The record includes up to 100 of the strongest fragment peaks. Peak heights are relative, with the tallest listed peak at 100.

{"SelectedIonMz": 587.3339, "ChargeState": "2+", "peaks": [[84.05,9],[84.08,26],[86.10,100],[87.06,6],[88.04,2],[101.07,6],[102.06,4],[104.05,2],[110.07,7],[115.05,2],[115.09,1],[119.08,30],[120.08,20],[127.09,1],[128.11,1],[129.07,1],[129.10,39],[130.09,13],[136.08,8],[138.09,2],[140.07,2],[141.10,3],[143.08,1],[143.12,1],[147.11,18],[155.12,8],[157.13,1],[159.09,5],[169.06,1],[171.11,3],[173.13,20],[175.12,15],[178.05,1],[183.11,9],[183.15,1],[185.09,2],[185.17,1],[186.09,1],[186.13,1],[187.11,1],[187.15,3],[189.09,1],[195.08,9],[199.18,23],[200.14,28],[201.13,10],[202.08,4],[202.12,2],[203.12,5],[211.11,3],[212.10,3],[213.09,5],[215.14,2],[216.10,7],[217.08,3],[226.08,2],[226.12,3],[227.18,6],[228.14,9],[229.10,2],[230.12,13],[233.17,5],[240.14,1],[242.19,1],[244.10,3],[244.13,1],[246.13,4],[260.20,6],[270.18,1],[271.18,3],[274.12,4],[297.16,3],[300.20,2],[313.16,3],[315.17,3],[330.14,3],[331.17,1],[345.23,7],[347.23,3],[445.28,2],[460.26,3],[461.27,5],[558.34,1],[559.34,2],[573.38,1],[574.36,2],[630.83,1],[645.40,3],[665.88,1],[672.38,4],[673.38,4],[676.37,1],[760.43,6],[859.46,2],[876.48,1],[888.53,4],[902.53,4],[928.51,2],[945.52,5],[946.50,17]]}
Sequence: KDQIN(+0.98)INSIK (65%) or KDQ(+0.98)ININSIK (20%) or KDQININSIK as its M+1 isotope (10%)
Annotation for the leading candidate:
immonium Q-17	84.05
immonium K-17	84.08
immonium L/I	86.10
immonium N	87.06
immonium D	88.04
immonium Q	101.07
y1-18	129.10
y1-17	130.09
y1	147.11
b2-18	226.12
y2-18	242.19
b2	244.13
y2	260.20
int. INS-18	297.16
int. INS	315.17
y3	347.23
y4	461.27
y5	574.36

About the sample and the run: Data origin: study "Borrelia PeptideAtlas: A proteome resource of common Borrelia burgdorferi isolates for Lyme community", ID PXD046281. This sample is of Borreliella burgdorferi origin. Sample conditions: strain: B31; time: stationary phase; method: Q Exactive.